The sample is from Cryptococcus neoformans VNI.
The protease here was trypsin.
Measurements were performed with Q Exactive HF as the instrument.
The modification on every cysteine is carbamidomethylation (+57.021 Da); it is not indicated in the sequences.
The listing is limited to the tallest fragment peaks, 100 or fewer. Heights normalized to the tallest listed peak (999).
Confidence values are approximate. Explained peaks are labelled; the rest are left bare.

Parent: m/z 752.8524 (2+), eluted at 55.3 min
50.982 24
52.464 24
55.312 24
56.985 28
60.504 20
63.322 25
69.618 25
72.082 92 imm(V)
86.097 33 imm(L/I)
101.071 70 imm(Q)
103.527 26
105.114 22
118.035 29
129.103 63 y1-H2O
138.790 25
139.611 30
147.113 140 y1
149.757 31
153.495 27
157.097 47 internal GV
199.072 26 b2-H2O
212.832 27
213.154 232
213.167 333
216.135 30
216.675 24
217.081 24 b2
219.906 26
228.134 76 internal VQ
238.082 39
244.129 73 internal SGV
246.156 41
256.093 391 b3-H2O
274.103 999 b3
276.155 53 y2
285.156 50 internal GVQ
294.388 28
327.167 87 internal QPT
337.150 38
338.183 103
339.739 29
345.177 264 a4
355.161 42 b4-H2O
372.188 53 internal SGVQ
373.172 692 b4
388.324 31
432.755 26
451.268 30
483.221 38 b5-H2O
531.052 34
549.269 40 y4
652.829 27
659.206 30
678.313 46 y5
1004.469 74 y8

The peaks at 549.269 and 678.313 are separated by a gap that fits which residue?
Spacing 129.044 -> glutamate (E), residue mass 129.043.

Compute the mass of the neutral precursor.
Result 1503.690 Da; calc: (m/z − 1.00728) × 2.

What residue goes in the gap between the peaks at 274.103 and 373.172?
The spacing comes out at 99.069. That corresponds to valine (V), residue mass 99.068.

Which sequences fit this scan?
(+42.01)-SSGVQPTQECLEK (confident)

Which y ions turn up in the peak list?
y1, y2, y4, y5 and y8.

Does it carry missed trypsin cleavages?
No missed cleavages.

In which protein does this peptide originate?
Cofilin (CNAG_02991, J9VJU4), residues 2 to 14.

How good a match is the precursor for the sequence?
That is an error of +1.8 ppm, since the calculated m/z is 752.8510.